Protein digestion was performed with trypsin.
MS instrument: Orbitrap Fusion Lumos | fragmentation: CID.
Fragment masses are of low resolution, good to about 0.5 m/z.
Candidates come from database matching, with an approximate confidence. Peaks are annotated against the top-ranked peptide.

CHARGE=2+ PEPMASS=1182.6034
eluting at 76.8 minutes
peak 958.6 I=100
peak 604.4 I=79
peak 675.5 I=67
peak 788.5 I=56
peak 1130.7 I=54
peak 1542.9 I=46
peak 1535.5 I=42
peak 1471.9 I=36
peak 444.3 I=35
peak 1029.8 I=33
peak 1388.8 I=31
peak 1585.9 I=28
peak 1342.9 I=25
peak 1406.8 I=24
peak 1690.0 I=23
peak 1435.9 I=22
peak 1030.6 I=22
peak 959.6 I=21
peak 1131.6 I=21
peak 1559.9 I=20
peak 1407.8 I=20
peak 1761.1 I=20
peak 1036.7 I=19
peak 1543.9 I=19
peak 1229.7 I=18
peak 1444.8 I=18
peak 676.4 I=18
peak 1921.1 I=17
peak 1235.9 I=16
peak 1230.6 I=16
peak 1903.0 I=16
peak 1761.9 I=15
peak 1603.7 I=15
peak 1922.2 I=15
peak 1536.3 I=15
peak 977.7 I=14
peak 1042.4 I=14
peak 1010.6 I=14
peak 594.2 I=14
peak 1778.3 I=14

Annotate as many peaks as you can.
444.3	y4
604.4	y5 +C(cam)
675.5	y6 +A
788.5	y7 +L
958.6	y9 +GL
1029.8	y10 +A
1130.7	y11 +T
1229.7	y12 +V
1342.9	y13 +L
1471.9	y14 +E
1542.9	y15 +A
1406.8	b14
1690.0	b17 +GLL
1761.1	b18 +A
1921.1	b19 +C(cam)
1388.8	b14-H2O
1903.0	b19-H2O
676.4	y6 isotope
959.6	y9 isotope
1030.6	y10 isotope
1131.6	y11 isotope
1230.6	y12 isotope
1407.8	b14 isotope
1543.9	y15 isotope
1761.9	b18 isotope
1922.2	b19 isotope

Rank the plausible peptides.
* AWTYGSGVAELVTAGLLAC(cam)PATR: near certain, 99%

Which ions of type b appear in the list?
b14, b17, b18 and b19.

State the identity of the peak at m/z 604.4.
m/z 604.4 is labelled y5, which refers to the last 5 residues (CPATR), charge 1+.

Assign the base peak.
The peak at m/z 958.6 is assigned to y9, which represents the last 9 residues (GLLACPATR), charge 1+.

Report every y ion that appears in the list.
y4, y5, y6, y7, y9, y10, y11, y12, y13, y14 and y15.